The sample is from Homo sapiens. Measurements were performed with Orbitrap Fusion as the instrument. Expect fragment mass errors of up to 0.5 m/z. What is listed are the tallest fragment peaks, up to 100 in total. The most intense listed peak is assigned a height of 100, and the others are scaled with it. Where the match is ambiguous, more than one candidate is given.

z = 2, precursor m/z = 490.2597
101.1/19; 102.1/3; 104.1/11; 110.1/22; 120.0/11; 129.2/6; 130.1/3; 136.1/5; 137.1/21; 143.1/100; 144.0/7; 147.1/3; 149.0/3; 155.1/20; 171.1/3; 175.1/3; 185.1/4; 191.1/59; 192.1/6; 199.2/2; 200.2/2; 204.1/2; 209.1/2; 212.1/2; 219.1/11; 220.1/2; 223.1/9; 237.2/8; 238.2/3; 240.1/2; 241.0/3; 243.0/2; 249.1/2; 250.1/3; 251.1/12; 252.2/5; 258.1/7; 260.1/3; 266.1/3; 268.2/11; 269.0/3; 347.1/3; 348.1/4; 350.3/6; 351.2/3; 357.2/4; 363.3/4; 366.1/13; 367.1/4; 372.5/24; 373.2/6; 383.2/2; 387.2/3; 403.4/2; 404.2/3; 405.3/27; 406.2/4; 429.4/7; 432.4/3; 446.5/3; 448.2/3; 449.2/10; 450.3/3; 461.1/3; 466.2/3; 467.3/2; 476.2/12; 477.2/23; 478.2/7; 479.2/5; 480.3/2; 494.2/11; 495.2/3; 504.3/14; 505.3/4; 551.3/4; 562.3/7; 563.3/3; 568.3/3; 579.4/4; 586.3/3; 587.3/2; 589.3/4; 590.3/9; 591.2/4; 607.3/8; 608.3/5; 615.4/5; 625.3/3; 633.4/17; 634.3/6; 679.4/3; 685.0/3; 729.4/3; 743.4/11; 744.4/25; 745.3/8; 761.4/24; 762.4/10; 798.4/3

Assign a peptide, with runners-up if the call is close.
1. SMQEVHIK[Label:13C(6)15N(2)] - firm, 99%

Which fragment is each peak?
[(104.1, "Imm-M"), (110.1, "Imm-H"), (137.1, "y1-H2O"), (155.1, "y1"), (191.1, "a2"), (219.1, "b2"), (251.1, "y2-NH3"), (268.2, "y2"), (347.1, "b3"), (387.2, "y3-H2O"), (405.3, "y3"), (406.2, "y3 13C"), (476.2, "b4"), (504.3, "y4"), (505.3, "y4 13C"), (615.4, "y5-H2O"), (633.4, "y5"), (634.3, "y5 13C"), (743.4, "y6-H2O"), (744.4, "y6-NH3"), (745.3, "y6-NH3 13C"), (761.4, "y6"), (762.4, "y6 13C")]

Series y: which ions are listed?
y1, y2, y3, y4, y5 and y6.

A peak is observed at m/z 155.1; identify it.
m/z: 155.1 | Ion: y1 | Description: the last residue (K), charge 1+